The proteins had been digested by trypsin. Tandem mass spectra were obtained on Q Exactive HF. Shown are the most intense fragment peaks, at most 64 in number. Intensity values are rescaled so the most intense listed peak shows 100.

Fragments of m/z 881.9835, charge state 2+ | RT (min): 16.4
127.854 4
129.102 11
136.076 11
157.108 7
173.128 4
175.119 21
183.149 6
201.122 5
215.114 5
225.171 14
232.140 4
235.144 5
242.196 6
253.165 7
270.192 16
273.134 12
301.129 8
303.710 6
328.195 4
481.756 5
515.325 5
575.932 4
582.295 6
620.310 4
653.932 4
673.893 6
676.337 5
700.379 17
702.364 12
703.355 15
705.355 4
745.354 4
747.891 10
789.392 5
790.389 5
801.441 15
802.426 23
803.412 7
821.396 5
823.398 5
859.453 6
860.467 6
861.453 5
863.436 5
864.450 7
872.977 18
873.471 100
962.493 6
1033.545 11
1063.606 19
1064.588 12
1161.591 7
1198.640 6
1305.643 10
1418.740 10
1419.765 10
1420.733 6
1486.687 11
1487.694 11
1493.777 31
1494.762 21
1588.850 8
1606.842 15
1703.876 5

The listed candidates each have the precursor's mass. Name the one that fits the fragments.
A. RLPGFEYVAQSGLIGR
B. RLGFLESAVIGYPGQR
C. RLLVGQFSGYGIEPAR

Answer A: RLPGFEYVAQSGLIGR.

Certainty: 0.99
Assigned peaks:
136.08 → imm(Y)
157.11 → y1-H2O
175.12 → y1
215.11 → y2-NH3
232.14 → y2
242.20 → a2
253.17 → b2-NH3
270.19 → b2
328.20 → y3-NH3
481.76 → b8²⁺
515.33 → y5
700.38 → b6
863.44 → b7
872.98 → prec-H2O²⁺
873.47 → prec-NH3²⁺
962.49 → b8
1033.55 → b9
1063.61 → y10
1161.59 → b10
1305.64 → b12
1418.74 → b13
1493.78 → y14
1588.85 → b15
1606.84 → y15